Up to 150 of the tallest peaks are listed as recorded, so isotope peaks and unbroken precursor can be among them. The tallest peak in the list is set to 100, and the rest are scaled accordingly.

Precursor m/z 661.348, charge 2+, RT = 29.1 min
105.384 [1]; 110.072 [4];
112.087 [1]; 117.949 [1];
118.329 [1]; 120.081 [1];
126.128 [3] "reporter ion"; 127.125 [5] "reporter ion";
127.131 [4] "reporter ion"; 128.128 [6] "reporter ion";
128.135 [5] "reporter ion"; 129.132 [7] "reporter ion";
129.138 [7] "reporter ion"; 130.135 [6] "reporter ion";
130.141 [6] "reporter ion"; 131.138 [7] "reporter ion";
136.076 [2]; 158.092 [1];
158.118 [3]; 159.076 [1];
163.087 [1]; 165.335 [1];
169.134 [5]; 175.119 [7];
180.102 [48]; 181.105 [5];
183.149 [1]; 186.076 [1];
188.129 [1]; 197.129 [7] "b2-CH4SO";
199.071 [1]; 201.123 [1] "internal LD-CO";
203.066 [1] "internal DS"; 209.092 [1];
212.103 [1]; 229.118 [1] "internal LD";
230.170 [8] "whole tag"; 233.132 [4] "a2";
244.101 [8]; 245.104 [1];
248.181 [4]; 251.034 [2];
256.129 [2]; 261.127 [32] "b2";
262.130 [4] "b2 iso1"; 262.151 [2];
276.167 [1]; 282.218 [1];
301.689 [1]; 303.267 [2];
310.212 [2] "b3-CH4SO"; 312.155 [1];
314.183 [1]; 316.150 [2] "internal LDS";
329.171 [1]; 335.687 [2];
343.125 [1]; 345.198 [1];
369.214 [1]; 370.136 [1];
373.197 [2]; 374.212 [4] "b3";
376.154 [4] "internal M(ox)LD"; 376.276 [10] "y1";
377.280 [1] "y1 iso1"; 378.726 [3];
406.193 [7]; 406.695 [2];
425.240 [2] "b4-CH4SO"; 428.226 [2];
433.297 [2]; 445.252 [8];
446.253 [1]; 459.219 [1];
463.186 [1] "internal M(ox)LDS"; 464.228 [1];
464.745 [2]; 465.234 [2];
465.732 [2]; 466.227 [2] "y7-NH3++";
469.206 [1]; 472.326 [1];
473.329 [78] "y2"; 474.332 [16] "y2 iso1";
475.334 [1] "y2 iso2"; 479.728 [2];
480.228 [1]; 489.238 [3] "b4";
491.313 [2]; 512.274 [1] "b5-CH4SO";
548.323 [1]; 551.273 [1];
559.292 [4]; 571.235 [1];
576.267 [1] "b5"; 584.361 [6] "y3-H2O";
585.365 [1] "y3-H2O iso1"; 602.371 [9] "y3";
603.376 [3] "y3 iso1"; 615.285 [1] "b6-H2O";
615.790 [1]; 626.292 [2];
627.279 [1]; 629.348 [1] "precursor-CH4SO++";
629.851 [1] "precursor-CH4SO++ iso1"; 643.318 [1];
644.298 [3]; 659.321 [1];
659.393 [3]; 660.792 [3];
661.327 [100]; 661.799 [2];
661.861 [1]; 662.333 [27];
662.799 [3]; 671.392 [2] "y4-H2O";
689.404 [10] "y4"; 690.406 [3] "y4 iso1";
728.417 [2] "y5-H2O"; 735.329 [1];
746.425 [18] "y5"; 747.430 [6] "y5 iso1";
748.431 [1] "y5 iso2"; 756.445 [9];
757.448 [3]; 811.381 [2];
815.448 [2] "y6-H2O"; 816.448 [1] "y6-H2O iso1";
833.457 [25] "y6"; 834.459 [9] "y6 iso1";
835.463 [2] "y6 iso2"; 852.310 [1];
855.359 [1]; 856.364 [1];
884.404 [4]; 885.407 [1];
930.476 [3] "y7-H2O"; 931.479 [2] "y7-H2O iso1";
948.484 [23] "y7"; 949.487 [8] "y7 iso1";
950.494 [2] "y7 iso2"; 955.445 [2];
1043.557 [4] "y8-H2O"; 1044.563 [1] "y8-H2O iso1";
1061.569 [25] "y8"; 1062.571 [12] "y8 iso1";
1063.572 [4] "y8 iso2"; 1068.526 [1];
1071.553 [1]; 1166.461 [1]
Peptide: LM(ox)LDSGSEPK(tmt)
Confidence: secure
Alternatives: none
Modified residues: oxidation on M2 and a TMT 6/10/11-plex tag on K10; Intensity explained: 55%; Bond coverage: 8 of 9; Neutral mass: 1320.681 Da; Residues whose order the peaks leave open: L1-M2

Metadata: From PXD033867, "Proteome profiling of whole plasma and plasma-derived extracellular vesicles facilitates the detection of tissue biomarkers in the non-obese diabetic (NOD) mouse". Taxonomy: Mus musculus. The sample was digested using trypsin. Spectra were acquired by HCD fragmentation; the instrument was Q Exactive HF.